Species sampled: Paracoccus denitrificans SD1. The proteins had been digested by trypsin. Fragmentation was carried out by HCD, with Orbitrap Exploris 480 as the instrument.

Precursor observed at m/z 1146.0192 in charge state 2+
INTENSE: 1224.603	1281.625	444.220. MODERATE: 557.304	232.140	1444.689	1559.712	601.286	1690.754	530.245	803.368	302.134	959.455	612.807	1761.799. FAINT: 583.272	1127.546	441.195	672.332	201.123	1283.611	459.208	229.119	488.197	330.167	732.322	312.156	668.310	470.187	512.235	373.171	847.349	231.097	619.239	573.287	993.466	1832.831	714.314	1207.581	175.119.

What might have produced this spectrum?
#1 DITEAAMDYGPPAGVMDLPDGR	secure

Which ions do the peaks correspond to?
y1 = 175.119; a2 = 201.123; b2 = 229.119; int(TE) = 231.097; y2 = 232.140; int(TEA) = 302.134; b3-18 = 312.156; b3 = 330.167; int(TEAA) = 373.171; b4-18 = 441.195; y4 = 444.220; b4 = 459.208; b5-18 = 512.235; b5 = 530.245; y5 = 557.304; a6 = 573.287; b6-18 = 583.272; b6 = 601.286; y12^2 = 612.807; y6 = 672.332; b7-18 = 714.314; b7 = 732.322; y7 = 803.368; b8 = 847.349; y9 = 959.455; y11 = 1127.546; y12-17 = 1207.581; y12 = 1224.603; y13 = 1281.625; y14 = 1444.689; y15 = 1559.712; y16 = 1690.754; y17 = 1761.799; y18 = 1832.831

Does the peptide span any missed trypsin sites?
None present.